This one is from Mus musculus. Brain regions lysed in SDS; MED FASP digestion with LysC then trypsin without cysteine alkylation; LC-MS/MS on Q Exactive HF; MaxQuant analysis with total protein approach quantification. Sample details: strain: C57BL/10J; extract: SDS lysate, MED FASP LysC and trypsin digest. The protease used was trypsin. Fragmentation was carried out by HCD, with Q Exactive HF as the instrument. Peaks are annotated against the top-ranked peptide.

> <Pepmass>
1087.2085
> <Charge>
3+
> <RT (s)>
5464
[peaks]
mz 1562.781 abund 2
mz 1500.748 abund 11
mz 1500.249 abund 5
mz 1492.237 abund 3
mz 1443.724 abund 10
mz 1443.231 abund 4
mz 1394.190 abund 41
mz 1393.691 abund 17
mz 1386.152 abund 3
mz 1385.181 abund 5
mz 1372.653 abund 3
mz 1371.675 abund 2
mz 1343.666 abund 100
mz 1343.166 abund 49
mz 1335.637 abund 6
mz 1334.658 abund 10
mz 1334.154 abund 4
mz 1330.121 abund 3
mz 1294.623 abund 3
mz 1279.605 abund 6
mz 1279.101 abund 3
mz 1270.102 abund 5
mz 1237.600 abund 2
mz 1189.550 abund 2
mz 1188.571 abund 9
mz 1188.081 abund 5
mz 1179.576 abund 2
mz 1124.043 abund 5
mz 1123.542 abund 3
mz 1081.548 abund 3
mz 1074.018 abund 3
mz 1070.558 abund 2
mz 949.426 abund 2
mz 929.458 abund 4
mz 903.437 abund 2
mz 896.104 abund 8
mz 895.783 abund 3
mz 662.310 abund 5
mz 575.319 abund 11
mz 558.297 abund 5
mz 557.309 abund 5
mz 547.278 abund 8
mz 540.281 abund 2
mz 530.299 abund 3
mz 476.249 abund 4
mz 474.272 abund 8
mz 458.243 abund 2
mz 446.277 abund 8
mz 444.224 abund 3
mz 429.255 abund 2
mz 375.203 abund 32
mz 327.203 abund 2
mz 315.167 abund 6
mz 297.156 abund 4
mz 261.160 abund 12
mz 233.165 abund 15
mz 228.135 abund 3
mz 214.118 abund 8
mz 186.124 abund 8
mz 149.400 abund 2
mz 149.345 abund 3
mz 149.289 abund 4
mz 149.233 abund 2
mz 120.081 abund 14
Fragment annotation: 547.28 [y4] | 662.31 [y5] | 949.43 [y8] | 1074.02 [y19++] | 1123.54 [y20++] | 1188.08 [y21++] | 1237.60 [y22++] | 1294.62 [y23++] | 1343.17 [y24++] | 1393.69 [y25++] | 1443.23 [y26++] | 1500.25 [y27++] | 261.16 [b2] | 375.20 [b3] | 474.27 [b4] | 575.32 [b5] | 1179.58 [y21-NH3++] | 1334.15 [y24-H2O++] | 1334.66 [y24-NH3++] | 1385.18 [y25-NH3++] | 557.31 [b5-H2O] | 558.30 [b5-NH3] | 233.17 [a2] | 446.28 [a4] | 1081.55 [precursor-NH3+++] | 186.12 [int. NV-CO] | 214.12 [int. NV] | 228.14 [int. LN] | 297.16 [int. NVT-H2O] | 315.17 [int. NVT] | 327.20 [int. LNV] | 120.08 [Imm-F] | 1124.04 [y20++ isotope] | 1343.67 [y24++ isotope] | 1394.19 [y25++ isotope] | 1443.72 [y26++ isotope] | 1500.75 [y27++ isotope]
Proposed sequence: FLNVTPNVEVNVECRINAANIATDDERDK [90%]
Molecular formula: C137H223N41O49S
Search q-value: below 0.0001
Organism: Mus musculus
Precursor neutral mass: 3258.604 Da
Residues the ladder does not order: F1-L2, N11-I21, A22-D24, E26-K29